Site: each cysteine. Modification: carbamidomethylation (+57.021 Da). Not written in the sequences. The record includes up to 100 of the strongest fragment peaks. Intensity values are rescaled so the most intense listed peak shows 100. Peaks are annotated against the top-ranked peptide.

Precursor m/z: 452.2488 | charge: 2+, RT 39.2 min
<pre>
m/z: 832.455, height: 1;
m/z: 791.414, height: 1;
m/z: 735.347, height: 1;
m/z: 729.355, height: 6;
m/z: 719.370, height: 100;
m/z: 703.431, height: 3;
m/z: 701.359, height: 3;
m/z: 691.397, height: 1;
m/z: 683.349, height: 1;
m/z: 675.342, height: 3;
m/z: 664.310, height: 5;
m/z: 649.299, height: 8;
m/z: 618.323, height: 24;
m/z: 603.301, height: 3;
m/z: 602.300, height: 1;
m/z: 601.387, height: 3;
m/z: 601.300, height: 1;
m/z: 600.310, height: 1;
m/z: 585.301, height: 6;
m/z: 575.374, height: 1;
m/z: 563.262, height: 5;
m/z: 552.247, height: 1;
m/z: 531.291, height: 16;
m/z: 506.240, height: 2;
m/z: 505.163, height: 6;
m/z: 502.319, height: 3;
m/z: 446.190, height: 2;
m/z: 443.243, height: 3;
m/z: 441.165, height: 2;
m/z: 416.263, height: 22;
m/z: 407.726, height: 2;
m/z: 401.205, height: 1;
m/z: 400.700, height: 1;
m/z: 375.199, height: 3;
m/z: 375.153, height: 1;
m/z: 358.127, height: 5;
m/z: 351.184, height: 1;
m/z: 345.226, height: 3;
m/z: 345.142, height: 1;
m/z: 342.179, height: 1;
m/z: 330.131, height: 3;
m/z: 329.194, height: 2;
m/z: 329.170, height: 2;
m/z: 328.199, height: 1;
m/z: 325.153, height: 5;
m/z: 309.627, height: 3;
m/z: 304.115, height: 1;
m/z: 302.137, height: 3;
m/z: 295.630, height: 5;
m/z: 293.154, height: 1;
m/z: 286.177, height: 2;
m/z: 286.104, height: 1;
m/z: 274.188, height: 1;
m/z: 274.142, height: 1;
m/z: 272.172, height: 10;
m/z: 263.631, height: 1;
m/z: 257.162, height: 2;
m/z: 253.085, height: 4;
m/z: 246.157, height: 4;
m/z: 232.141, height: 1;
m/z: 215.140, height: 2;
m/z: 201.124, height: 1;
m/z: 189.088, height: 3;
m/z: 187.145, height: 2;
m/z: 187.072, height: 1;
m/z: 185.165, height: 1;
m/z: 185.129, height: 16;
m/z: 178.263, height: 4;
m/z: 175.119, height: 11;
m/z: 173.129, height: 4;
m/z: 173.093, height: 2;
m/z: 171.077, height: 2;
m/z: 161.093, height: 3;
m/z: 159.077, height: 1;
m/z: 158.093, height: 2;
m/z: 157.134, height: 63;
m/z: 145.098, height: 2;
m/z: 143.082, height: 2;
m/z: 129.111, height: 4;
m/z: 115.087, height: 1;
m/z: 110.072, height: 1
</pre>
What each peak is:
| m/z | ion |
|---|---|
| 175.12 | y1 +R |
| 274.19 | y2 +V |
| 345.23 | y3 +A |
| 416.26 | y4 +A |
| 531.29 | y5 +D |
| 618.32 | y6 +S |
| 719.37 | y7 +T |
| 832.46 | y8 +I |
| 185.13 | b2 +AI |
| 286.18 | b3 +T |
| 158.09 | y1-NH3 |
| 257.16 | y2-NH3 |
| 328.20 | y3-NH3 |
| 600.31 | y6-H2O |
| 601.30 | y6-NH3 |
| 701.36 | y7-H2O |
| 351.18 | y7-H2O++ |
| 407.73 | y8-H2O++ |
| 157.13 | a2 |
| 443.24 | prec-H2O++ |
| 115.09 | int AA-CO |
| 143.08 | int AA |
| 159.08 | int DA-CO |
| 161.09 | int TS-CO |
| 171.08 | int TS-H2O |
| 187.07 | int DA |
| 187.15 | int IT-CO |
| 189.09 | int TS |
| 215.14 | int IT |
| 286.10 | int TSD-H2O |
| 304.12 | int TSD |
| 345.14 | int SDAA |
| 375.15 | int TSDA |
Ranked matches: {"AITSDAAVR": "99%"}
Matched intensity: 68%; Source protein: Dipeptide ABC transporter, substrate-binding protein (dppAch1, Q2KC86); Protein's organism: Rhizobium etli; Measured neutral mass: 902.483 Da; Order not shown by the fragments: none

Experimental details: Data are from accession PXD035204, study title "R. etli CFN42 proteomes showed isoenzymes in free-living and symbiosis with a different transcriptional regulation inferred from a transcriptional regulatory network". The sample under study is from Rhizobium etli CFN 42. Cells lysed in urea/CHAPS, reduced, alkylated with IAA, ethanol-precipitated, lysines chemically acetylated, trypsin-digested, SDC removed; nano-LC-MS/MS on Orbitrap, MaxQuant label-free identification. The sample: strain: CFN42; material: free-living cells; setting: free-living culture; time: 6 h growth; medium: minimal medium with ammonium chloride and succinate. Digestion: trypsin. Which instrument and fragmentation? LTQ and HCD.